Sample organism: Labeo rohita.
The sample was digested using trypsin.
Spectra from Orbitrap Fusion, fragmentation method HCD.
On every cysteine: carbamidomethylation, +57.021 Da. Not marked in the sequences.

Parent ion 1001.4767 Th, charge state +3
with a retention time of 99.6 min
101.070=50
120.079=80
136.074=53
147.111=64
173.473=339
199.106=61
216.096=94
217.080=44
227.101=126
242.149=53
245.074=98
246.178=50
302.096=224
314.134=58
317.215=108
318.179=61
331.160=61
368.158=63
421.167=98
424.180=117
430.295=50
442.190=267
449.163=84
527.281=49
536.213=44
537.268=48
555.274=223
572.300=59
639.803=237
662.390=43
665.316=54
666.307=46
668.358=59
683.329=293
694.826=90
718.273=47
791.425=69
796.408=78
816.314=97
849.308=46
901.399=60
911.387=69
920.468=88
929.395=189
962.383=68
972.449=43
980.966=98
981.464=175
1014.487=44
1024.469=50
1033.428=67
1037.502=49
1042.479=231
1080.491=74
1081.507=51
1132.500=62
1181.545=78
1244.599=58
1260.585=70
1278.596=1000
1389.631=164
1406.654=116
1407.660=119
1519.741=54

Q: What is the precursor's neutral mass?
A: 3001.408 Da, which is the difference m/z − 1.00728 multiplied by 3.

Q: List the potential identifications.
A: DEGFYGFLLPESQIQPTCEETMLAVK, probability 99%

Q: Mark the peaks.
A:
y11	1278.596
internal PESQIQ	683.329
internal PESQ	442.190
y11^2	639.803
b9	1042.479
b3	302.096
internal PESQI	555.274
b8	929.395
y17^2+i	981.464
y12-17	1389.631
internal PE	227.101
y12+i	1407.660
y12	1406.654
y3	317.215
a4	421.167
b2	245.074
y17^2	980.966
b7	816.314
internal SQ	216.096
y12-18^2	694.826
y8	920.468
b4	449.163
F immonium	120.079
y10	1181.545
y9	1080.491
y11-18	1260.585
b8-18	911.387
y7	791.425
y1	147.111
internal GFY	368.158
internal PT	199.106
internal GFL	318.179
a8	901.399
internal PES	314.134
y13	1519.741
Y immonium	136.074
internal QI	242.149
y4	430.295
y2	246.178
Q immonium	101.070
b9-18	1024.469
y18^2	1037.502
a2	217.080
a9	1014.487
y17-17^2	972.449
y6	662.390